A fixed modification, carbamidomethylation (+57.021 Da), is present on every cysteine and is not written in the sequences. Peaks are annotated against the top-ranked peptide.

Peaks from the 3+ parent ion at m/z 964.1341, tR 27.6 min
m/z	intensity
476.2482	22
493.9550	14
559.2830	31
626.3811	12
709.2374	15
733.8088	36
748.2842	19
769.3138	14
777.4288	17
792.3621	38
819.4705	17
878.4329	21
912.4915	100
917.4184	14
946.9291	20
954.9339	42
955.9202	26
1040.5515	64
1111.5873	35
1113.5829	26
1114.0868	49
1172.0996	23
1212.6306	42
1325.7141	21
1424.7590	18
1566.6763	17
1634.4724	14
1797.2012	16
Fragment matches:
ion	m/z
y5	559.2830
y8	912.4915
y10	1040.5515
y11	1111.5873
y12	1212.6306
y13	1325.7141
y21^2+	1113.5829
y24^3+	878.4329
b13^2+	733.8088
b17-17^2+	917.4184
y21^2+ isotope	1114.0868
Possible identities:
- AGEYEDCKDADLVVITAGAPQKPGETR | 0.90
Formula: C122H196N34O45S; Calculated monoisotopic mass: 2889.3815 Da; Backbone bonds with an ion: 9 of 26; From protein: L-lactate dehydrogenase 2 (ldh2, P65258); Species: Staphylococcus aureus; Order not fixed by the main ion series: A1-E3, Y4-D6, C7-V13, G18-A19, P20-K22, P23-R27

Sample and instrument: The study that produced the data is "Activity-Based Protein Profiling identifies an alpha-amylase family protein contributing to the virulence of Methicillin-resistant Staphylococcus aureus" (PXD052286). Organism: Staphylococcus aureus. Recorded for this sample: strain: USA300 JE2; material: cells; medium: tryptic soy agar with 100 mM MgCl2; time: 24 h growth; extract: streptavidin enrichment of probe-labelled proteins. Digest: trypsin. Instrument: LTQ Orbitrap, CID.